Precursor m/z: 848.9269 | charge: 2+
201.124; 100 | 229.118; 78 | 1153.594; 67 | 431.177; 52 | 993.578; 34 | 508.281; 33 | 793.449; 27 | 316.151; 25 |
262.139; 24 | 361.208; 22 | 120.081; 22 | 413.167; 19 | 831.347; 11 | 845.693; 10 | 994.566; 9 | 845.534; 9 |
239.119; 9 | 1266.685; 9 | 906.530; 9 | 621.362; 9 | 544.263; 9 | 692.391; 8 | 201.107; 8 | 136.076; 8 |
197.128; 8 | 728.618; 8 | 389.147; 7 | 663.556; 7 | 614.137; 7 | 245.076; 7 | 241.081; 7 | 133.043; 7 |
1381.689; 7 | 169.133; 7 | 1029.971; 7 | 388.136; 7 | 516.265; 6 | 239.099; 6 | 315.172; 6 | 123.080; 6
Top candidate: DLSDIC[Carbamidomethyl]SLTALFVDK (99%)
Mass error: +0.2 ppm
Explained intensity: 80%
Taxon: Giardia intestinalis
Residues whose order the peaks leave open: D1-L2, D14-K15
Labelled peaks:
262.139	y2
361.208	y3
508.281	y4
621.362	y5
692.391	y6
793.449	y7
906.530	y8
993.578	y9
1153.594	y10
1266.685	y11
1381.689	y12
229.118	b2
316.151	b3
431.177	b4
544.263	b5
413.167	b4-H2O
201.124	a2
516.265	a5
389.147	internal-DIC[Carbamidomethyl]
120.081	immonium F
133.043	immonium C(cam)

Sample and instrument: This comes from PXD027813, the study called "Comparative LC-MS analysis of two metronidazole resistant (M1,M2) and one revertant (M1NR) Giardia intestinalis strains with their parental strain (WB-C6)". The biological material was derived from Giardia lamblia ATCC 50803. Proteomic comparison of two UV-mutagenesis-derived, in vitro selected metronidazole-resistant Giardia intestinalis lines (M1, M2) and a spontaneous sensitive revertant (M1NR) with their parental line WB-C6, to find changes underlying metronidazole resistance. Four replicates per line were grown without metronidazole; M1 was also grown with 20 µM metronidazole. Conditions of this sample: material: trophozoite cells; medium: TYI-S-33; strain: WB-C6; genotype: parental, metronidazole sensitive. The protease used was trypsin. Spectra from Q Exactive Plus, fragmentation method HCD.